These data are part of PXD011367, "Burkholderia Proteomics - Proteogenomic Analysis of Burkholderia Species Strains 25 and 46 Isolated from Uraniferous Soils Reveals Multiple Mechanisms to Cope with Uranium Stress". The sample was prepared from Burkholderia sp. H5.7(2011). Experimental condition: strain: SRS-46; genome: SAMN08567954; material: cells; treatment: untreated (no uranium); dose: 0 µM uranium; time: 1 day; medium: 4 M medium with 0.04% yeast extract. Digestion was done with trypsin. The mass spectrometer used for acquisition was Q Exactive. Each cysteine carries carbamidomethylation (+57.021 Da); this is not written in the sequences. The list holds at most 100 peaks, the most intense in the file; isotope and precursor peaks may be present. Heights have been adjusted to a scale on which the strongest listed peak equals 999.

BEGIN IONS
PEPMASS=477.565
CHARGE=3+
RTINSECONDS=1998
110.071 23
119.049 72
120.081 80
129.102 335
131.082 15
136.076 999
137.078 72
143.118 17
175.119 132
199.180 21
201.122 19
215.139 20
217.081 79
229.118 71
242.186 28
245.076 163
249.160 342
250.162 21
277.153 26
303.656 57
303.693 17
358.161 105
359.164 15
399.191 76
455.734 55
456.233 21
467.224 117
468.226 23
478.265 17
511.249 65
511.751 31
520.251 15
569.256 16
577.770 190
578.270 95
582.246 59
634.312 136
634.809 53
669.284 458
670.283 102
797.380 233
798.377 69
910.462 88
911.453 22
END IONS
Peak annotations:
136.076 Y immonium
137.078 Y immonium M+1
175.119 y1
201.122 int LD-CO
217.081 int DE-CO
229.118 int LD
242.186 int LK
245.076 int DE
249.160 a2
250.162 a2 M+1
277.153 b2
358.161 int LDE
359.164 int LDE M+1
399.191 y6++
455.734 y7++
456.233 y7++ M+1
467.224 y3
468.226 y3 M+1
511.249 y8-H2O++
511.751 y8-H2O++ M+1
520.251 y8++
569.256 y9-NH3++
577.770 y9++
578.270 y9++ M+1
582.246 y4
634.312 b5
669.284 y5
670.283 y5 M+1
797.380 y6
798.377 y6 M+1
910.462 y7
Proposed peptide: YLDELKSDYER (firm, 99%)
Bonds covered: 8 of 10; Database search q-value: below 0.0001; Order not shown by the fragments: Y1-L2, Y9-E10